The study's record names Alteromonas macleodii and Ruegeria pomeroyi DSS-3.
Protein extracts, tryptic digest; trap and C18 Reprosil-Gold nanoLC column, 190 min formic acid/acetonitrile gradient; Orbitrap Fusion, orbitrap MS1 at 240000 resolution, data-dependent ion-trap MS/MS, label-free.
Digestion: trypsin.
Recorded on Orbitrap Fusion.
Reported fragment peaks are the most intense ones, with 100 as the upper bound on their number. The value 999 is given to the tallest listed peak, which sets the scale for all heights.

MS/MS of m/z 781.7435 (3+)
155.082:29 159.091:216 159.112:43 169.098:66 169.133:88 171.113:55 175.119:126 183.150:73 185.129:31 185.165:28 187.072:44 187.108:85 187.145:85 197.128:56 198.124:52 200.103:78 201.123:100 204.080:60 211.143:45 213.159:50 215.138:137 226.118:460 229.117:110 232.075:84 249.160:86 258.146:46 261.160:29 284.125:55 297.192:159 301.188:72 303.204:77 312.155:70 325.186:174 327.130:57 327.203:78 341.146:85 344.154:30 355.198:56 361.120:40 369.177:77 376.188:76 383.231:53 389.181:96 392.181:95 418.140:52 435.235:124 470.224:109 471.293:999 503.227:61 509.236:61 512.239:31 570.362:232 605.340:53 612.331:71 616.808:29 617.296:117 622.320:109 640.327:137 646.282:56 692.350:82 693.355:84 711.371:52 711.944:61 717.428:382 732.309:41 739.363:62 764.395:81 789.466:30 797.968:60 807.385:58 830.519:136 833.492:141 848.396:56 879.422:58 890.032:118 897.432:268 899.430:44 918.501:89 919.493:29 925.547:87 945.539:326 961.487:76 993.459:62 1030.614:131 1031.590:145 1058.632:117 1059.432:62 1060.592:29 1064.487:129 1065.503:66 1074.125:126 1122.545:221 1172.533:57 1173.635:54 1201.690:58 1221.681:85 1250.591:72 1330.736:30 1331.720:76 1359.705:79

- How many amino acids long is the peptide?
  A total of 23 residues.

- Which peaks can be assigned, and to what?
  m/z 303.204: y3 +GVK
m/z 471.293: y5 +PA
m/z 570.362: y6 +V
m/z 717.428: y7 +F
m/z 830.519: y8 +I
m/z 945.539: y9 +D
m/z 1058.632: y10 +L
m/z 1221.681: y11 +Y
m/z 355.198: b4
m/z 470.224: b5 +D
m/z 640.327: b7 +GI
m/z 711.371: b8 +A
m/z 897.432: b10 +AD
m/z 1122.545: b12 +PQ
m/z 1331.720: y12-H2O
m/z 509.236: b6-H2O
m/z 622.320: b7-H2O
m/z 693.355: b8-H2O
m/z 764.395: b9-H2O
m/z 879.422: b10-H2O
m/z 327.203: a4
m/z 612.331: a7
m/z 226.118: PAG internal
m/z 284.125: ADP internal
m/z 312.155: PVD internal
m/z 325.186: VPAG internal
m/z 341.146: DPQ internal
m/z 369.177: GPVD internal
m/z 376.188: DIF internal
m/z 389.181: PQY internal
m/z 392.181: YLD internal
m/z 617.296: PQYLD internal

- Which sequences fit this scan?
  {"TGPVDGIAADPQYLDIFVPAGVK": "confident"}